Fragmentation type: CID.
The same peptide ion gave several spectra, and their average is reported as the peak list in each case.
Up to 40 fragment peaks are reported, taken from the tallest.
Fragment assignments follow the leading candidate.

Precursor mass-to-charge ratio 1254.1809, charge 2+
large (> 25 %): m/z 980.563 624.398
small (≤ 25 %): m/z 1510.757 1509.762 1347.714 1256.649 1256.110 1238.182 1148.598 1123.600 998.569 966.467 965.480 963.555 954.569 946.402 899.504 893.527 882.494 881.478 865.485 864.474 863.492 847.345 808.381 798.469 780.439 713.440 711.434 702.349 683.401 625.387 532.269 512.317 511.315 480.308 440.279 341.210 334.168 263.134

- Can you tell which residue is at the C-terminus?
  F = phenylalanine.

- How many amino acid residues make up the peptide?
  A total of 24 residues.

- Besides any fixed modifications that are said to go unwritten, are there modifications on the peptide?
  Nope.

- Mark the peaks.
  y2 +PF 263.134
y3 +A 334.168
y7 808.381
y10 +ALR 1148.598
y13 +PYT 1509.762
b4 341.210
b5 +V 440.279
b6 +A 511.315
b7 +L 624.398
b8 +S 711.434
b9 +S 798.469
b10 +T 899.504
b11 +V 998.569
b9-H2O 780.439
b10-H2O 881.478
b11-H2O 980.563

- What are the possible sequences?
  GALVVALSSTVPYTALRPDVYAPF
Match confidence: high, 99%

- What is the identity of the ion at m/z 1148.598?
  m/z 1148.598 is identified as y10, representing the last 10 residues (ALRPDVYAPF), charge 1+.

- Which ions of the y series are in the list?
  y2, y3, y7, y10 and y13.

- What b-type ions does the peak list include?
  b4, b5, b6, b7, b8, b9, b10 and b11.